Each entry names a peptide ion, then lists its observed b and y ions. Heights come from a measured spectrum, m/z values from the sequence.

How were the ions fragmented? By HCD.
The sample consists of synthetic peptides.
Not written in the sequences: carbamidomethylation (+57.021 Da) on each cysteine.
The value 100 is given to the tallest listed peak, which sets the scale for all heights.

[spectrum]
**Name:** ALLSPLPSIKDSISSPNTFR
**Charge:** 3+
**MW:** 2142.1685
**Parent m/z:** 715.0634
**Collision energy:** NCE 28
peak_mz|I|Annotation
175.119|8|y1+
185.128|70|b2+
298.213|100|b3+
317.669|24|y5++
322.187|4|y2+
361.185|4|y6++
385.245|30|b4+
537.278|28|y4+
568.340|4|b11++
611.856|8|b12++
626.320|4|y11++
634.331|41|y5+
721.363|30|y6+
726.378|4|y13++
774.904|17|y14++
808.395|91|y7+
921.479|11|y8+
923.489|74|y17++
980.031|43|y18++
1008.511|10|y9+
1123.538|13|y10+
1222.704|9|b12+

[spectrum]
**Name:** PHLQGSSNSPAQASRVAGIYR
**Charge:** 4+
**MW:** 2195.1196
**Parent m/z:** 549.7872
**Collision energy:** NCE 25
peak_mz|I|Annotation
175.119|2|y1+
235.119|6|b2+
310.661|1|b6++
348.203|1|b3+
411.199|7|b8++
430.242|44|y12+++
451.266|1|y3+
454.715|21|b9++
459.253|10|y13+++
461.267|3|y8++
476.262|6|b4+
496.785|12|y9++
503.241|1|b10++
508.288|2|y4+
533.283|3|b5+
538.760|2|b11++
560.815|20|y10++
596.333|17|y11++
620.315|6|b6+
620.322|6|b19+++
644.860|100|y12++
688.376|19|y13++
707.347|4|b7+
745.397|7|y14++
759.874|2|b15++
788.913|2|y15++
809.408|4|b16++
821.390|8|b8+
908.422|8|b9+

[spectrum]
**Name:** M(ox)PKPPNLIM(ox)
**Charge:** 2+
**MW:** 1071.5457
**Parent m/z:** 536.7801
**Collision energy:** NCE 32
peak_mz|I|Annotation
166.053|100|y1+
245.095|3|b2+
279.137|28|y2+
341.173|15|b6++
373.190|8|b3+
392.221|1|y3+
397.715|23|b7++
454.257|1|b8++
463.262|1|y8++
470.243|1|b4+
603.317|1|y5+
681.339|32|b6+
700.370|12|y6+
794.423|58|b7+
828.465|2|y7+
907.507|19|b8+
925.518|5|y8+

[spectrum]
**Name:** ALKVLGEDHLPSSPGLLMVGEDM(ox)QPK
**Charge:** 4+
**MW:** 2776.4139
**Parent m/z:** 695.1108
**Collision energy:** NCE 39
peak_mz|I|Annotation
147.113|19|y1+
185.128|13|b2+
244.166|77|y2+
313.223|15|b3+
372.224|13|y3+
412.292|54|b4+
460.213|7|y8++
482.265|11|b14+++
482.267|11|b9++
519.260|27|y4+
525.376|21|b5+
538.809|11|b10++
582.397|3|b6+
587.335|3|b11++
630.851|4|b12++
634.286|18|y5+
651.325|5|y18+++
653.364|5|b19+++
674.367|17|b13++
711.440|4|b7+
751.404|62|b15++
763.329|17|y6+
807.946|26|b16++
820.351|100|y7+
826.467|5|b8+
864.488|8|b17++
919.419|38|y8+
963.526|9|b9+
1050.459|13|y9+
1076.610|30|b10+
1203.606|8|b23++
1260.695|2|b12+
1347.727|9|b13+
1501.801|5|b15+
1614.885|3|b16+

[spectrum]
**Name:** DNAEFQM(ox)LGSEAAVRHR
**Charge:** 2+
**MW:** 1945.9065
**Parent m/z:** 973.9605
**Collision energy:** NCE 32
peak_mz|I|Annotation
175.119|100|y1+
230.077|19|b2+
301.114|22|b3+
312.178|29|y2+
430.157|27|b4+
468.279|4|y3+
491.762|3|y9++
548.305|10|y10++
577.225|13|b5+
705.284|3|b6+
709.422|20|y6+
759.386|19|y13++
823.907|6|y14++
859.426|9|y15++
916.447|76|y16++
982.518|13|y9+
1095.602|6|y10+
1772.802|4|b16+